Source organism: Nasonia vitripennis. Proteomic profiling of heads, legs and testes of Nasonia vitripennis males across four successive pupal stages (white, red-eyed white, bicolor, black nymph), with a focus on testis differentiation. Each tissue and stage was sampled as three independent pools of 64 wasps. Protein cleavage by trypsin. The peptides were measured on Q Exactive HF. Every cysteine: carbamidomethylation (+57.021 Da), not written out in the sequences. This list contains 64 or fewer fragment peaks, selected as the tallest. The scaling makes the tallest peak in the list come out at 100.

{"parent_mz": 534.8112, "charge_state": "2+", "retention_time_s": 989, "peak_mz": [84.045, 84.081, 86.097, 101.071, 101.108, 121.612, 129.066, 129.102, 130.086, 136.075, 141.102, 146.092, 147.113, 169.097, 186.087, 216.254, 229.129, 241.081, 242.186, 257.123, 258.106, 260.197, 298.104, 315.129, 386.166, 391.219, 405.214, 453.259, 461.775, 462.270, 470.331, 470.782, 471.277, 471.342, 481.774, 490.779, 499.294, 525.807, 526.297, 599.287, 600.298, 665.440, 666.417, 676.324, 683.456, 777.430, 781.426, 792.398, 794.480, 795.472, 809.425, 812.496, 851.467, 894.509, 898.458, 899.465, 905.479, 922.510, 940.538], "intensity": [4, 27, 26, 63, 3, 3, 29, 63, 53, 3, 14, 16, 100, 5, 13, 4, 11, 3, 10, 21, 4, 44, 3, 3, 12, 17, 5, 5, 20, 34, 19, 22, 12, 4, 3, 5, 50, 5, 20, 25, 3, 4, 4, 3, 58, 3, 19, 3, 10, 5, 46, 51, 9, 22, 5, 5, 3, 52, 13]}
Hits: {"AGQEGRPILK": 0.99}
Modifications: none | Chemical formula: C46H81N15O14 | Share of listed intensity explained: 87% | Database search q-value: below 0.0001 | Observed mass: 1067.608 Da
Labelled peaks: 147.11 (y1); 129.10 (y1-H2O); 101.07 (a2); 683.46 (y6); 130.09 (y1-NH3); 922.51 (b9); 812.50 (y7); 499.29 (y9²⁺); 809.43 (b8); 260.20 (y2); 462.27 (y8-NH3²⁺); 129.07 (b2); 84.08 (Imm-K-NH3); 86.10 (Imm-L/I); 599.29 (b6); 470.78 (y8²⁺); 894.51 (a9); 257.12 (b3); 526.30 (precursor-NH3²⁺); 461.78 (y8-H2O²⁺); 781.43 (a8); 470.33 (y4); 186.09 (internal-GQ); 386.17 (b4); 229.13 (a3); 242.19 (y2-H2O); 794.48 (y7-H2O); 795.47 (y7-NH3); 405.21 (b8²⁺); 490.78 (y9-NH3²⁺); 525.81 (precursor-H2O²⁺); 84.05 (Imm-E-H2O); 258.11 (internal-QE); 905.48 (b9-NH3); 792.40 (b8-NH3); 315.13 (internal-GQE); 101.11 (Imm-K)